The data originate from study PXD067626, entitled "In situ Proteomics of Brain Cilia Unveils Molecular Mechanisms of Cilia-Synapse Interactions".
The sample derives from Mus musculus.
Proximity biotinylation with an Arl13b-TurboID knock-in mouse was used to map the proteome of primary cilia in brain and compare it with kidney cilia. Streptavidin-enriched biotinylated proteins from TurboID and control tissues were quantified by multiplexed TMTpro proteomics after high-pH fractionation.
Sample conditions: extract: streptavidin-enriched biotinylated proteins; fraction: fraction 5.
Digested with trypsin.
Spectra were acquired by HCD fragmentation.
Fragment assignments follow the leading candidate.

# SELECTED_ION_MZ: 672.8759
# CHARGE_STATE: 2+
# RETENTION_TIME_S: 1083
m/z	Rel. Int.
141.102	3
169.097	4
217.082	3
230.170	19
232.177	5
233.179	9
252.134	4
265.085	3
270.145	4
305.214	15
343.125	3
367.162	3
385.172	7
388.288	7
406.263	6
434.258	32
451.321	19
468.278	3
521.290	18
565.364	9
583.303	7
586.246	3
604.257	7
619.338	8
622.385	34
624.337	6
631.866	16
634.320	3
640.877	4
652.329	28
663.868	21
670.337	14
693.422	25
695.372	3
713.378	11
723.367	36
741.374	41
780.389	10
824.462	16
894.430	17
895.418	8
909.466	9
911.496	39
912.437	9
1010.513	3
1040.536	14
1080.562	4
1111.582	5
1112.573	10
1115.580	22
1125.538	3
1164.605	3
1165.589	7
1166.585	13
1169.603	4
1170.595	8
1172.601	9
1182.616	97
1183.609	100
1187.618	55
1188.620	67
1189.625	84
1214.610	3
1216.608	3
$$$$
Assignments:
  451.321 y(1)
  565.364 y(2)
  622.385 y(3)
  693.422 y(4)
  824.462 y(5)
  911.496 y(6)
  434.258 b(1)
  521.290 b(2)
  652.329 b(3)
  723.367 b(4)
  780.389 b(5)
  894.430 b(6)
  634.320 b(3)-H2O
  406.263 a(1)
  624.337 a(3)
  695.372 a(4)
  663.868 parent-H2O²⁺
  305.214 tag ion
What it could be:
1) (tmtpro)-ESMAGNK(tmtpro) (99%)
Modifications: a TMTpro tag on the N-terminus and a TMTpro tag on K7
Precursor error: +0.6 ppm
Explained intensity: 32%
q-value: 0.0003
Source protein: Chromodomain-helicase-DNA-binding protein 4 (Chd4, Q6PDQ2)
Organism: Mus musculus
Neutral mass: 1343.737 Da
Order taken from the database: none